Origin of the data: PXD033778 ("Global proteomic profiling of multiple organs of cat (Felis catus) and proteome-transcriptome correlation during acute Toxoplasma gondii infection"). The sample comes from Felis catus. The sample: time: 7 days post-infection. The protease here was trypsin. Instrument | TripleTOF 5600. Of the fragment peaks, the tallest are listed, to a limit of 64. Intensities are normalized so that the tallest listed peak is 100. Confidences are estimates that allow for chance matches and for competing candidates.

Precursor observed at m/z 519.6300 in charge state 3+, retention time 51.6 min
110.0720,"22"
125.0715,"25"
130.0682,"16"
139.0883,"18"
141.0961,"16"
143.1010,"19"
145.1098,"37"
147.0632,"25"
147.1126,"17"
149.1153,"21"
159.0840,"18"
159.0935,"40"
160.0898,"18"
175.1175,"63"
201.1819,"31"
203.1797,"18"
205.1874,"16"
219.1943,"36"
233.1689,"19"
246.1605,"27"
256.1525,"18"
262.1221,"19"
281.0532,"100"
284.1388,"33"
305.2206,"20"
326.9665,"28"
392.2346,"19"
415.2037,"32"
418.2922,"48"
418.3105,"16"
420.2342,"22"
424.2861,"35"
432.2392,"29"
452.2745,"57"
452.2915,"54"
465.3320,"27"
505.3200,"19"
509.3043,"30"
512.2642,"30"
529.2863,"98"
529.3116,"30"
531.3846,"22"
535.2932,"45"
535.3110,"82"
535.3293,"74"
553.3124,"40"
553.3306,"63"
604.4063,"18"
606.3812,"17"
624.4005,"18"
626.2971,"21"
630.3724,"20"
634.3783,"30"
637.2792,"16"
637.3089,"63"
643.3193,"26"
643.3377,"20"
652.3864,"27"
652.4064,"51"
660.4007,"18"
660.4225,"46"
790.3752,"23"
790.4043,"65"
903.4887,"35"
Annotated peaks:
175.12	y1
637.31	y6
418.29	b1
660.42	b3
415.20	y4-18
531.38	b2
Peptide candidates: {"[iTRAQ8plex]-LLEFIGFSGNR": "90%"}
Mods: an iTRAQ 8-plex tag on the N-terminus
Formula: C65[13C]7H113N18[15N]O19
Matched intensity: 13%
Bond coverage: 5 of 10
Source protein: Tetratricopeptide repeat protein 39B (TTC39B, A0ABI7XN00)
Taxon: Felis catus
Observed mass: 1555.868 Da